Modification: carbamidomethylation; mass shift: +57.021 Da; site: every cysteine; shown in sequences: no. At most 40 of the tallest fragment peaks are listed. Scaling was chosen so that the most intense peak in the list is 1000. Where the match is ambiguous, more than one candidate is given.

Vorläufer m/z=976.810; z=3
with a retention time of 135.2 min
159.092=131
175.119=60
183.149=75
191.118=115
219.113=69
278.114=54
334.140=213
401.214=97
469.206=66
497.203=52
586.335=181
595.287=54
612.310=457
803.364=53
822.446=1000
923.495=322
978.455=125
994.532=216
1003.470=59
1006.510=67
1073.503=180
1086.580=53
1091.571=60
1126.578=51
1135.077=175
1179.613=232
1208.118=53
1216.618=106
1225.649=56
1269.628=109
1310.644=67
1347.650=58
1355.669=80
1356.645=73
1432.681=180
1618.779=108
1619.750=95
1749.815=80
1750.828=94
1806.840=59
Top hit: AFDYYSAVRPVYWMGQATPIPNPER (99%)
Molecular formula: C136H194N34O37S
Monoisotopic mass: 2927.4065 Da
Explained intensity: 85%
Bonds covered: 18 of 24
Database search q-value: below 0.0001
Protein: Isocitrate dehydrogenase [NADP] (icd, O67480)
Position in protein: 131-155
Protein's organism: Aquifex aeolicus
Stretches of unproven order: A1-F2, A7-V8, P10-V11, P19-I20, P21-N22, P23-E24
Identified fragments: y1 175.12, y3 401.21, y5 612.31, y7 822.45, y8 923.50, y9 994.53, y11 1179.61, y12 1310.64, y17²⁺ 1006.51, y19²⁺ 1091.57, y20²⁺ 1135.08, y21²⁺ 1216.62, y23²⁺ 1355.67, b2 219.11, b3 334.14, b4 497.20, b9 1073.50, b11 1269.63, b12 1432.68, b13 1618.78, b14 1749.82, b15 1806.84, b17²⁺ 1003.47, y5-NH3 595.29, y20-NH3²⁺ 1126.58, y21-NH3²⁺ 1208.12, a2 191.12, a4 469.21, imm W 159.09, b14 13C 1750.83

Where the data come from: The biological material was derived from Aquifex aeolicus. Sample details: strain: VF5; material: cells; medium: SME mineral medium with thiosulfate under H2/CO2; time: late exponential phase; extract: total protein extract (5% SDS), S-Trap digestion. The protease used was trypsin. Fragmentation: HCD; instrument: Q Exactive.